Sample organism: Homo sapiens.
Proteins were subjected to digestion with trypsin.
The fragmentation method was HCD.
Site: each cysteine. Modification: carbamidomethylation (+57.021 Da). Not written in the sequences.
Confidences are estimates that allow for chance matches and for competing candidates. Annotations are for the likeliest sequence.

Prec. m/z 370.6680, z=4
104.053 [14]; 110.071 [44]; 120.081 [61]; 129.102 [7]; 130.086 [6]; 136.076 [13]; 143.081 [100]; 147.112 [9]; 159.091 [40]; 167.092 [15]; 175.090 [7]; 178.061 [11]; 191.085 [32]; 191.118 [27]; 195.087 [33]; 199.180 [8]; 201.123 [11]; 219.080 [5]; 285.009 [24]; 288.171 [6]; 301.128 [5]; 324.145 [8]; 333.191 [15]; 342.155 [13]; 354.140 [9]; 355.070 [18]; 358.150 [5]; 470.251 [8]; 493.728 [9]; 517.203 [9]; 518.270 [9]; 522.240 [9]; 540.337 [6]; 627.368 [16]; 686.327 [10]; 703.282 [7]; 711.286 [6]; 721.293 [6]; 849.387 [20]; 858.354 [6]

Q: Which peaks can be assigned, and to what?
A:
mz,ion
147.112,y1 +K
333.191,y2 +W
470.251,y3 +H
686.327,y5 +SE
849.387,y6 +Y
493.728,y7²⁺ +H
522.240,y8²⁺ +G
219.080,b2 +SM
129.102,y1-H2O
130.086,y1-NH3
191.085,a2
167.092,internal GH-CO
195.087,internal GH
301.128,internal HY
324.145,internal HW
342.155,internal FGH
354.140,internal SEH
358.150,internal GHY
517.203,internal HYSE
104.053,immonium M
110.071,immonium H
120.081,immonium F
136.076,immonium Y
159.091,immonium W

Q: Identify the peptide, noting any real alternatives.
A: SMAFGHYSEHWK (high)

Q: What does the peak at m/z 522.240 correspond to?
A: The ion at m/z 522.240 is y8²⁺, corresponding to the last 8 residues (GHYSEHWK), charge 2+.

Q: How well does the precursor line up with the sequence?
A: Calc. m/z 370.6673, error +1.9 ppm.

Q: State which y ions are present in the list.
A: y1, y2, y3, y5, y6, y7 and y8.

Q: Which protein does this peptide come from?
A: Cytochrome P450 1B1 (CYP1B1, Q16678), residues 131 to 142.